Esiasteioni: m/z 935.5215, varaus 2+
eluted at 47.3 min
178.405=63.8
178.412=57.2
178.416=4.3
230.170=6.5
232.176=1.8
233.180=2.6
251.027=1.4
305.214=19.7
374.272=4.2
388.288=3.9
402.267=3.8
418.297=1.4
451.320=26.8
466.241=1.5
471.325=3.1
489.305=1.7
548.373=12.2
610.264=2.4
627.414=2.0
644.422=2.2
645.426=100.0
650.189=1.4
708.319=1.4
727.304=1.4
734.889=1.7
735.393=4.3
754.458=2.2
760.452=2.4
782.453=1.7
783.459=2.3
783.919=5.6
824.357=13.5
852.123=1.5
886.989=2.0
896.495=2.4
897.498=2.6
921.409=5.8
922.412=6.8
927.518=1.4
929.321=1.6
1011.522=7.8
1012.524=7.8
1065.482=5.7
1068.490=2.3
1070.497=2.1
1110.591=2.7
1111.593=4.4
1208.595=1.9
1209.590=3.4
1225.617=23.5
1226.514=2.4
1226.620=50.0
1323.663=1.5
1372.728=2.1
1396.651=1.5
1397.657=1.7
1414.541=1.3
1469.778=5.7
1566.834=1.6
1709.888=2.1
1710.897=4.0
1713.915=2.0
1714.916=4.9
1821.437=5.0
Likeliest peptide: [TMTpro]-PPPWNDVDPPK[TMTpro]
Confidence: near certain
Modifications: a TMTpro tag on the N-terminus and a TMTpro tag on K11
Elemental formula: C75[13C]14H134N16[15N]4O23
Intensity explained: 44%
Cleavages seen: 8 of 10
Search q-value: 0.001
From protein: NADH dehydrogenase [ubiquinone] iron-sulfur protein 2, mitochondrial (NDUFS2, O75306)
Protein positions: 63-73
Organism: Homo sapiens
Residues whose order the peaks leave open: P2-W4
Assignments:
  305.214 whole tag
  374.272 a1
  402.267 b1
  451.320 y1
  471.325 a2
  548.373 y2
  610.264 PPWND internal
  627.414 y3-18
  645.426 y3
  727.304 PWNDVD internal
  734.889 y10^2+
  754.458 a4
  760.452 y4
  782.453 b4
  896.495 b5
  897.498 b5 iso1
  1011.522 b6
  1012.524 b6 iso1
  1110.591 b7
  1208.595 b8-17
  1225.617 b8

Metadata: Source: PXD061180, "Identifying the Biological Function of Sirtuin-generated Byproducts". This sample is of Homo sapiens origin. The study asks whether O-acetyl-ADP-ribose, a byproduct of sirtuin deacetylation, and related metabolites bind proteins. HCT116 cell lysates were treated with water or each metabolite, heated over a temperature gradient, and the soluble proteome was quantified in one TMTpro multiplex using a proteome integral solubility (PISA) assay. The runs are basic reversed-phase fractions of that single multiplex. Experimental condition: strain: HCT116; material: cell lysate; extract: soluble fraction after 48-58 °C heat gradient; multiplexed treatments: water control, O-acetyl-ADP-ribose, ADP-ribose, nicotinamide, NAD, AMP (1 mM each). Enzymatic digestion was performed using trypsin. Mass spectrometer: Orbitrap Fusion Lumos. Fragmentation method: HCD.